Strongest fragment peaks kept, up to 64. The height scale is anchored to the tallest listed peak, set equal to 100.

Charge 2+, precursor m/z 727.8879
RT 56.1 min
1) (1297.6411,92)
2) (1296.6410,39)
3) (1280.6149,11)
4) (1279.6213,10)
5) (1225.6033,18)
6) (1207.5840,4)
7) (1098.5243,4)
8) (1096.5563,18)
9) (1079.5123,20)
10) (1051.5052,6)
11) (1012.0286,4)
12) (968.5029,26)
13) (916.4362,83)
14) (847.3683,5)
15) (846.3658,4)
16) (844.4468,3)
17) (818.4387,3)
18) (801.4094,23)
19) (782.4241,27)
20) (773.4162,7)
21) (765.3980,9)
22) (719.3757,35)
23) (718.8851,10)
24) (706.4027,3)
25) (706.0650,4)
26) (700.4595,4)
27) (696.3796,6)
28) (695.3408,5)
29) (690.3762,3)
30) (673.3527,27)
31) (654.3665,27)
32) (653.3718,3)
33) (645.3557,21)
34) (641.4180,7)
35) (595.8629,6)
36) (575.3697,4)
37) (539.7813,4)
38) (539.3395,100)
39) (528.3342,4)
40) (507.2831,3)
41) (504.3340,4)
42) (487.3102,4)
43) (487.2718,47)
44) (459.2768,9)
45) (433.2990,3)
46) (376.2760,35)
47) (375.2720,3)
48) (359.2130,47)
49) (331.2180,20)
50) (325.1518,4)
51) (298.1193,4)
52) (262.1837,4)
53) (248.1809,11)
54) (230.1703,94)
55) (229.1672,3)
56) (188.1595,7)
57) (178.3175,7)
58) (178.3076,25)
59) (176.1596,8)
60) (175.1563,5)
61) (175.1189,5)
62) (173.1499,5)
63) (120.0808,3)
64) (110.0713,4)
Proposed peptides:
#1 [TMT6plex]-EQWQDYK[TMT6plex]: firm
Modifications: a TMT 6/10/11-plex tag on the N-terminus and a TMT 6/10/11-plex tag on K7 | Explained intensity: 63% | Bonds covered: 6 of 6
Annotated peaks:
230.1703  cleaved tag
331.2180  a_1
359.2130  b_1
376.2760  y_1
459.2768  a_2
487.2718  b_2
539.3395  y_2
539.7813  y_6-H2O^2
645.3557  a_3
654.3665  y_3
673.3527  b_3
718.8851  p-H2O^2
719.3757  p-NH3^2
765.3980  y_4-NH3
773.4162  a_4
782.4241  y_4
801.4094  b_4
916.4362  b_5
968.5029  y_5
1096.5563  y_6

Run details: Organism: Arabidopsis thaliana. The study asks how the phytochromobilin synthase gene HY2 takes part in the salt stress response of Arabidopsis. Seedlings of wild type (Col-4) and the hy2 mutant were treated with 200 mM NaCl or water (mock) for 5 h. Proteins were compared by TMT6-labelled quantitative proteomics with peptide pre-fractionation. Recorded for this sample: strain: Col-4; material: seedlings; genotype: wild type; medium: half-strength Murashige and Skoog, 1% sucrose, agar; fraction: 5. Proteolysis: trypsin. Mass spectrometer Orbitrap Fusion Lumos, fragmentation HCD.